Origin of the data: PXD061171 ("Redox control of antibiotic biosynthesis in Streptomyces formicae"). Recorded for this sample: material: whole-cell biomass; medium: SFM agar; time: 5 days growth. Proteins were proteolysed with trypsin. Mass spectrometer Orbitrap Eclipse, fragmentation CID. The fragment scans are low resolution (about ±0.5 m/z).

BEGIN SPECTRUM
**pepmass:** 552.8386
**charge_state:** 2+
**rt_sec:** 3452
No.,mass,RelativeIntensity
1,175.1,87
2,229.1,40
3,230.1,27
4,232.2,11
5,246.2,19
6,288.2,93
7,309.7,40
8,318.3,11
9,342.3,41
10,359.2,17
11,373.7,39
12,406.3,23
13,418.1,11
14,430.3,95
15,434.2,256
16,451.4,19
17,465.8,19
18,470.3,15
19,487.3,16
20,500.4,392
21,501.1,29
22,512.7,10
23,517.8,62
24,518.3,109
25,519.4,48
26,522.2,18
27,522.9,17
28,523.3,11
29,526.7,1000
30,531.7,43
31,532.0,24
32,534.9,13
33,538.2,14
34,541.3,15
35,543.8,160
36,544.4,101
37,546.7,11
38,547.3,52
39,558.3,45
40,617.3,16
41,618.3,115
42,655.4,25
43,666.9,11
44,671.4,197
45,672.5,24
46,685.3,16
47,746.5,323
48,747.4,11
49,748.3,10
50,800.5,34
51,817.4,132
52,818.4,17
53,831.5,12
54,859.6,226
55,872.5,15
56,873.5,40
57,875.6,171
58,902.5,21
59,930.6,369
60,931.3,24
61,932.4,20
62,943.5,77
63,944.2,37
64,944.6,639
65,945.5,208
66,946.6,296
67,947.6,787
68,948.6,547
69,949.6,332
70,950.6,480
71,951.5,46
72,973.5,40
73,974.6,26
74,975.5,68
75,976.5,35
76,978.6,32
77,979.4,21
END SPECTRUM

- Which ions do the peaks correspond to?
  y1 = 175.1, y2-NH3 = 229.1, y3-NH3 = 342.3, a1 = 406.3, b1 = 434.2, parent-H2O 2+ = 543.8, b2 = 547.3, y5 = 558.3, b3 = 618.3, y6 = 671.4, y6 M+1 = 672.5, b4 = 746.5, b4 M+1 = 747.4, b5 = 859.6, a6 = 902.5, b6 = 930.6

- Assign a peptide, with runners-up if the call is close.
  - [TMTpro]-EIAQLAR (confidence 99%)

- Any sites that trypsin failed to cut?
  Zero.

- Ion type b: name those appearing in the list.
  b1, b2, b3, b4, b5 and b6.

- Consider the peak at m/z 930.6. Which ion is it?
  The identity of the m/z 930.6 peak is b6: the first 6 residues (EIAQLA), charge 1+.

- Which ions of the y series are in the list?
  y1, y5 and y6.